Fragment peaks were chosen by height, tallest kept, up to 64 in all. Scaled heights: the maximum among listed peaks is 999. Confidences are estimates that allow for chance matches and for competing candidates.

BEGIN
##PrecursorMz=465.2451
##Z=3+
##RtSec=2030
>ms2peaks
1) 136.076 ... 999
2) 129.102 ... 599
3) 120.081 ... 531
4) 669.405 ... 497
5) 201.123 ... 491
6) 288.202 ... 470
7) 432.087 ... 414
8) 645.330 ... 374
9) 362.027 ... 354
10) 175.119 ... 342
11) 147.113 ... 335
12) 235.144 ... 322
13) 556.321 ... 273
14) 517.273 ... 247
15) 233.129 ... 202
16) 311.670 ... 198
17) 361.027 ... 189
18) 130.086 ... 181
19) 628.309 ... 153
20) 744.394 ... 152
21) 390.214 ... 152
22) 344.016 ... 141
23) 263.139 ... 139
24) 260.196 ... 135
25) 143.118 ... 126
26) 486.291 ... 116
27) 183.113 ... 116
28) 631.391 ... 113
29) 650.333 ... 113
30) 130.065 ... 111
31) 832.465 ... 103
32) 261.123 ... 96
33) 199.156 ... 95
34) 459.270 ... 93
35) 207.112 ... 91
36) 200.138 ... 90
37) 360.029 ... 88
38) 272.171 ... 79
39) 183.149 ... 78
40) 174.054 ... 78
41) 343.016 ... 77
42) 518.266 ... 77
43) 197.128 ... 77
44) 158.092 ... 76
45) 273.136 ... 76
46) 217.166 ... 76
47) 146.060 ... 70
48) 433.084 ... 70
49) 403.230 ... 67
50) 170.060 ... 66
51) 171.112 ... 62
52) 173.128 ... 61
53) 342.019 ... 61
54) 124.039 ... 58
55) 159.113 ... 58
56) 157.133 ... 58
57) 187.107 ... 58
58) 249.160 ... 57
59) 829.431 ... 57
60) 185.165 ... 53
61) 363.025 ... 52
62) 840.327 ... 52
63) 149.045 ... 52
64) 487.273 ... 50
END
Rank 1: KAW(+3.99)PYVQNDLR (90%)
Precursor error: -1.1 ppm
Backbone bonds with an ion: 9 of 10
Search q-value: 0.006
Stretches of unproven order: K1-A2
Ions assigned: 136.076 -> imm. Y, 158.092 -> y1-NH3, 175.119 -> y1, 183.113 -> b2-NH3, 200.138 -> b2, 288.202 -> y2, 390.214 -> b3, 403.230 -> y3, 459.270 -> a4, 487.273 -> b4, 517.273 -> y4, 628.309 -> y5-NH3, 645.330 -> y5, 650.333 -> b5, 744.394 -> y6

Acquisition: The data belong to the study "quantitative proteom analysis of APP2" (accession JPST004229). Species of origin: Arabidopsis thaliana. The peptides result from digestion with trypsin. MS2 spectra: HCD, acquired on Orbitrap Exploris 480.